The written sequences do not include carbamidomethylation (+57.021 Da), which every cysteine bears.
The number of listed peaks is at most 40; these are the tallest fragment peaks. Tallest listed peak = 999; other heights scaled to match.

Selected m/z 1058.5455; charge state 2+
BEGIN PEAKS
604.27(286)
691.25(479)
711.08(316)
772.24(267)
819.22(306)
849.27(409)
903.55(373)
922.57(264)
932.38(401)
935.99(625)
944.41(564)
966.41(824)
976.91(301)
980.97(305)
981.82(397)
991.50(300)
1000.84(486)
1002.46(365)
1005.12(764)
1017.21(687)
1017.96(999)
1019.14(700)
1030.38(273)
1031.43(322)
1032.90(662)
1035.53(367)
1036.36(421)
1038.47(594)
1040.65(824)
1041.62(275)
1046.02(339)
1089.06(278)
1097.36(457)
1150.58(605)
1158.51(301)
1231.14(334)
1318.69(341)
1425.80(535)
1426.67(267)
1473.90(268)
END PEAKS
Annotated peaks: 604.27: y6, 691.25: y7 +S, 819.22: y8 +Q, 932.38: y9 +L, 1150.58: y11 +SM, 944.41: y18^2+, 966.41: b9, 1425.80: b13, 1426.67: b13 isotope
Top candidate: IDPLVSDLLSMLQSGDDAVK, highly likely, 90%
Error: -0.2 ppm
Explained intensity: 24%
Bonds covered: 6 of 19
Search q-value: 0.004
Measured neutral mass: 2115.076 Da
Residues the ladder does not order: I1-D2, P3-L9, S10-M11, G15-K20

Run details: Proteolytic enzyme: trypsin. Fragment ions were generated by CID. MS2 resolution: low (0.5 m/z tolerance).